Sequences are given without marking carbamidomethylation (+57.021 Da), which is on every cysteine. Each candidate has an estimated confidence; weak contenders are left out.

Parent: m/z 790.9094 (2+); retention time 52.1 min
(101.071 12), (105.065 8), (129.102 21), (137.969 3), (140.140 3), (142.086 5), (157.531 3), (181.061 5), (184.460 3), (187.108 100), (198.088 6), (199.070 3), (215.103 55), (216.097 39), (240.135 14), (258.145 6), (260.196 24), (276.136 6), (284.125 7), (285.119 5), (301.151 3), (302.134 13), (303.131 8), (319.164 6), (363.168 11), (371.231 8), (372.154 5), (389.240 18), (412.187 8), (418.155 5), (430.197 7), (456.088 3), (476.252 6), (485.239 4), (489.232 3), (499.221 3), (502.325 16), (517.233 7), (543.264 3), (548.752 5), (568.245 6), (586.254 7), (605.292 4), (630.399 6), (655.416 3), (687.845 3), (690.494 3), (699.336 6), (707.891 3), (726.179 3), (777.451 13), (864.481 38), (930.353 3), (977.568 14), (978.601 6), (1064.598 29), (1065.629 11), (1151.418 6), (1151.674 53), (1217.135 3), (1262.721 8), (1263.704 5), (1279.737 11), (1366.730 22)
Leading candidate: DVSQSSISFQIEKL (confidence 99%)
Modified residues: none | Theoretical neutral mass: 1579.8094 Da | Intensity explained: 69% | Cleavages seen: 10 of 13 | Measured neutral mass: 1579.804 Da | Order not shown by the fragments: D1-V2, F9-Q10, K13-L14
Assigned peaks: 260.196 (y2+); 389.240 (y3+); 502.325 (y4+); 777.451 (y6+); 864.481 (y7+); 977.568 (y8+); 1064.598 (y9+); 1366.730 (y12+); 215.103 (b2+); 302.134 (b3+); 430.197 (b4+); 517.233 (b5+); 371.231 (y3-H2O+); 284.125 (b3-H2O+); 412.187 (b4-H2O+); 499.221 (b5-H2O+); 586.254 (b6-H2O+); 699.336 (b7-H2O+); 187.108 (a2+); 489.232 (a5+); 198.088 (internal-SQ-H2O); 216.097 (internal-SQ); 240.135 (internal-EK-H2O); 258.145 (internal-EK); 276.136 (internal-FQ); 285.119 (internal-SQS-H2O); 303.131 (internal-SQS); 363.168 (internal-SFQ); 476.252 (internal-ISFQ); 101.071 (imm. Q)

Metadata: The sample was prepared from Homo sapiens. Precursors were fragmented using HCD.